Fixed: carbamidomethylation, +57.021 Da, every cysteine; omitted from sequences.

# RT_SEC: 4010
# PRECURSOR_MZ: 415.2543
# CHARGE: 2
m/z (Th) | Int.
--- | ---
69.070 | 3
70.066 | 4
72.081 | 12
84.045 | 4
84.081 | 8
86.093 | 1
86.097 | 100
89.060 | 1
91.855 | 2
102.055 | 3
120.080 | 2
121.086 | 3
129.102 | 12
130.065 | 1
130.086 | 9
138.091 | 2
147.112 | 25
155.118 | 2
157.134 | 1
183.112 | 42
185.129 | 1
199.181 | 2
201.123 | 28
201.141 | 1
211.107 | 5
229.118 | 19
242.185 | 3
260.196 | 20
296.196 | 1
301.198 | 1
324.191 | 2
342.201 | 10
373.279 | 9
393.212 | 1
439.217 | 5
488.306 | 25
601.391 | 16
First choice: EVIDILK (confidence 35%); alternatively EVLDLLK (confidence 35%); alternatively EVLDILK (confidence 25%)
Leucine and isoleucine cannot be told apart here.
Identified fragments, taking the likeliest candidate:
- immonium V, 72.081
- immonium E-H2O, 84.045
- immonium K-NH3, 84.081
- immonium L/I, 86.097
- a1, 102.055
- y1-H2O, 129.102
- y1-NH3, 130.086
- y1, 147.112
- a2, 201.123
- b2-H2O, 211.107
- b2, 229.118
- y2-H2O, 242.185
- y2, 260.196
- y5 2+, 301.198
- b3-H2O, 324.191
- b3, 342.201
- y3, 373.279
- b4-H2O, 439.217
- y4, 488.306
- y5, 601.391

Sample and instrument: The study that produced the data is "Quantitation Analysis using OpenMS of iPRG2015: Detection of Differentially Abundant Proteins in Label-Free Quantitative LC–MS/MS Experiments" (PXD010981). Organism of origin: Saccharomyces cerevisiae. Conditions of this sample: strain: S288c (ATCC 204508); material: tryptic digest of whole cells with spiked-in protein digests; spike-in mixture: sample 1. Proteins were subjected to digestion with trypsin. Acquisition: HCD on Q Exactive.